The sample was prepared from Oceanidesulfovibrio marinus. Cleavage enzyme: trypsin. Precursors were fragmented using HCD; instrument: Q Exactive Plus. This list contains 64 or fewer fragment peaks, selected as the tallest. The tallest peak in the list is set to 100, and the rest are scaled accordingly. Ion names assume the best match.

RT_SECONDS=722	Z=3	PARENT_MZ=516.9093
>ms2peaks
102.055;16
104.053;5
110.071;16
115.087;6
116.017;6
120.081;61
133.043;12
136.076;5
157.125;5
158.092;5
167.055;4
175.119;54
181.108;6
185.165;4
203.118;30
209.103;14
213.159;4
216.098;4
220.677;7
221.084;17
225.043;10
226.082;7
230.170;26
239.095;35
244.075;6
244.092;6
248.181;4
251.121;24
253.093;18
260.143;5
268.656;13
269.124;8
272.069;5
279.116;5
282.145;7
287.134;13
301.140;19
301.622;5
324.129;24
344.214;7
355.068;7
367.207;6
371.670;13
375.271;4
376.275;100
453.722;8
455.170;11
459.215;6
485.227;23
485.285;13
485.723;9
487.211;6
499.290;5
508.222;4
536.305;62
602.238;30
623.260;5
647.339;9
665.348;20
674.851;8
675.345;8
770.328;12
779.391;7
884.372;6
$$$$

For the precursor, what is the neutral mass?
1547.706 Da, from (m/z − 1.00728) × 3.

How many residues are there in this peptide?
11 residues.

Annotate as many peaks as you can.
y1: 376.28
y2: 536.31
y2 2+: 268.66
y3: 665.35
y4: 779.39
b2: 279.12
b4: 487.21
b5: 602.24
b5 2+: 301.62
b7: 770.33
b8: 884.37
y2-NH3 2+: 260.14
y3-H2O: 647.34
a2: 251.12
a4: 459.22
AH-CO internal: 181.11
AH internal: 209.10
NE-CO internal: 216.10
NE-H2O internal: 226.08
NE internal: 244.09
HD internal: 253.09
AHD internal: 324.13
MAHD internal: 455.17
immonium E: 102.06
immonium M: 104.05
immonium H: 110.07
immonium F: 120.08
immonium C(cam): 133.04
tag ion: 230.17

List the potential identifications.
FMAHDPANEC[Carbamidomethyl]K[TMT6plex]
Reliability: 99%

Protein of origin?
Small ribosomal subunit protein uS17 (rpsQ, A0A6P1ZH15), residues 48 to 58.